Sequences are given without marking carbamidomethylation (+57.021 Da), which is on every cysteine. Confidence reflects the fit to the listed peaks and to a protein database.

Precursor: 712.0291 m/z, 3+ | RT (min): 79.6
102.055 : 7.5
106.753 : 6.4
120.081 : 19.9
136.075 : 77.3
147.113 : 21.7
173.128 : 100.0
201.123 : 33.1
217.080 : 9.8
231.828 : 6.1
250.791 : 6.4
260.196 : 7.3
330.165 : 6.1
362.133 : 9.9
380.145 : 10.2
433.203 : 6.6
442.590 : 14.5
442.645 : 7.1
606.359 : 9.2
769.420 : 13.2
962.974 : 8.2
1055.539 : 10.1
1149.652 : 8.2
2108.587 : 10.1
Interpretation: SIYSEIIGSETNAYAQFLK - 90%
Modifications: none; Monoisotopic mass: 2133.0630 Da; Mass error: +1.2 ppm; Backbone bonds with an ion: 6 of 18; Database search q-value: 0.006; Protein: Methyl-accepting chemotaxis protein (HMPREF9195_02352, A0AA87TDW5); Order not fixed by the main ion series: S1-I2, Y3-E10, T11-A13, A15-F17
Fragment assignments: imm(E) 102.06, imm(F) 120.08, imm(Y) 136.08, y(1) 147.11, a(2) 173.13, b(2) 201.12, internal-SE 217.08, y(2) 260.20, internal-SEI 330.17, internal-YSE-H2O 362.13, internal-YSE 380.15, b(4)-H2O 433.20, y(5) 606.36, y(6) 769.42, y(9) 1055.54

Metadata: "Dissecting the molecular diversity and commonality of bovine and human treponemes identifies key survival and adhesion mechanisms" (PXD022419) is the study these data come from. Conditions of this sample: material: cell pellet. Protease: trypsin. These spectra were measured on Q Exactive.